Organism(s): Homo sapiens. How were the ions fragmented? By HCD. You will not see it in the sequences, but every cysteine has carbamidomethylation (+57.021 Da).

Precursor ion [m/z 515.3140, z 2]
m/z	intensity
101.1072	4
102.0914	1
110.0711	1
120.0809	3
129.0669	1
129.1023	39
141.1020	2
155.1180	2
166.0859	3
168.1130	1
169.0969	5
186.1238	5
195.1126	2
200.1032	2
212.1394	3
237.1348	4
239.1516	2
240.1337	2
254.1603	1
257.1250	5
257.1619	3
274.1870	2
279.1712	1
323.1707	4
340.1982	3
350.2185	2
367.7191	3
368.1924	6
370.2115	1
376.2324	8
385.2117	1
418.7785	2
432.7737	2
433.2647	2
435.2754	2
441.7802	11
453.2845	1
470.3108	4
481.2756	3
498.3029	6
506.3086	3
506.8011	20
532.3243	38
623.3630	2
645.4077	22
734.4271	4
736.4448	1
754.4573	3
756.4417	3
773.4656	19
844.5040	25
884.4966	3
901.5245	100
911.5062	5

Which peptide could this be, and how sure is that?
KGAQLPRIF
Confidence: confident

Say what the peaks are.
mz,ion
101.1072,a1
120.0809,F immonium
129.0669,internal-GA
166.0859,y1
168.1130,b2-H2O
169.0969,b2-NH3
186.1238,b2
200.1032,internal-AQ
239.1516,b3-H2O
240.1337,b3-NH3
254.1603,internal-PR
257.1250,internal-GAQ
257.1619,b3
279.1712,y2
367.7191,b7-NH3^2
368.1924,b4-NH3
370.2115,internal-GAQL
376.2324,b7^2
432.7737,b8^2
435.2754,y3
470.3108,a5
481.2756,b5-NH3
498.3029,b5
506.3086,precursor-H2O^2
506.8011,precursor-NH3^2
532.3243,y4
645.4077,y5
734.4271,b7-NH3
756.4417,y6-NH3
773.4656,y6
844.5040,y7
884.4966,y8-NH3
901.5245,y8

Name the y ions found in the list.
y1, y2, y3, y4, y5, y6, y7 and y8.

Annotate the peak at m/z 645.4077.
You are looking at y5 at m/z 645.4077, which corresponds to the last 5 residues (LPRIF), charge 1+.